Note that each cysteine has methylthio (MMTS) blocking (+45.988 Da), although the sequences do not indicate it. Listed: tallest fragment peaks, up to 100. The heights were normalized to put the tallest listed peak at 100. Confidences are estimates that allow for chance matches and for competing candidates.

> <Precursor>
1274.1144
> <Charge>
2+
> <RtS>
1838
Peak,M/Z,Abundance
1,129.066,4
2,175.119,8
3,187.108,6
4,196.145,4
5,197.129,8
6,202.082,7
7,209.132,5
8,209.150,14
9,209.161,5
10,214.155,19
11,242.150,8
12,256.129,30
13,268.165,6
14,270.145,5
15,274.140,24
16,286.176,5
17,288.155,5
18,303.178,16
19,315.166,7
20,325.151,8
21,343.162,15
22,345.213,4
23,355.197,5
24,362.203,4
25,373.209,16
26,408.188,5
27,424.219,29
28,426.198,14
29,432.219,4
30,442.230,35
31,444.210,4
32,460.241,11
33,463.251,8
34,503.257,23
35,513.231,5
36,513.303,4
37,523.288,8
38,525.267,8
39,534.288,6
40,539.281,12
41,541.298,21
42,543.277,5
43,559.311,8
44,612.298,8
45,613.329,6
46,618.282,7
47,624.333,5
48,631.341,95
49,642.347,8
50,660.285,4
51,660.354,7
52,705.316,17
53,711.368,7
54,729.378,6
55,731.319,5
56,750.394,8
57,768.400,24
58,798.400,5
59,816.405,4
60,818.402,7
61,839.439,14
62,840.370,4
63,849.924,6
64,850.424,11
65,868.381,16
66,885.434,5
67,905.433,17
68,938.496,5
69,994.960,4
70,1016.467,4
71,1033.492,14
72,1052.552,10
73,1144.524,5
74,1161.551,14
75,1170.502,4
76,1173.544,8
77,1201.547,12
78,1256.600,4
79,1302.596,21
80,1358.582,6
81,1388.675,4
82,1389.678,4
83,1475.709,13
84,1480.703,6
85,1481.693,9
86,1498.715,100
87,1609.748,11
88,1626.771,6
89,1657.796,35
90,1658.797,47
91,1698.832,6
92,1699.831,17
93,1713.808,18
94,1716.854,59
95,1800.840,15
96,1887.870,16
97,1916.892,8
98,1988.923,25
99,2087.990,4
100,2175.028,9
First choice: SSVVSVTSSSQPVTCNVAHPATNTK, probability 0.99
Molecular formula: C104H175N31O39S2
Calculated mass: 2546.2105 Da
Precursor error: +1.5 ppm
Explained intensity: 51%
Bond coverage: 18 of 24
Precursor neutral mass: 2546.214 Da
Cleavage: one end was not made by the enzyme
Assigned peaks:
- SV internal, 187.108
- PV internal, 197.129
- b_3-H2O, 256.129
- SVV-H2O internal, 268.165
- PAT internal, 270.145
- b_3, 274.140
- SVV internal, 286.176
- SVT internal, 288.155
- a_4, 345.213
- b_4-H2O, 355.197
- y_3, 362.203
- b_4, 373.209
- b_5-H2O, 442.230
- b_5, 460.241
- y_4, 463.251
- y_5, 534.288
- b_6-H2O, 541.298
- b_6, 559.311
- y_6-H2O, 613.329
- y_6, 631.341
- b_7-H2O, 642.347
- PVTCNV internal, 660.285
- b_7, 660.354
- b_8-H2O, 729.378
- y_7-H2O, 750.394
- y_7, 768.400
- b_9-H2O, 816.405
- y_8, 839.439
- y_19²⁺, 994.960
- y_10, 1052.552
- y_11, 1201.547
- y_12, 1302.596
- y_14-H2O, 1480.703
- y_14-NH3, 1481.693
- y_14, 1498.715
- y_15, 1626.771
- y_16, 1713.808
- y_17, 1800.840
- y_18, 1887.870
- b_19, 1916.892
- y_19, 1988.923
- y_20, 2087.990
- y_21, 2175.028

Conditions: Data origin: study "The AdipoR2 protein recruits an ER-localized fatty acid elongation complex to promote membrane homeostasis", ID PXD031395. Species listed for the study: Caenorhabditis elegans and Homo sapiens. Sample conditions: strain: HEK293; material: cells; genotype: HA::AdipoR2 stable expression; extract: anti-HA immunoprecipitate; method: Q Exactive HF, HCD. Proteolysis: trypsin. Acquired with HCD fragmentation.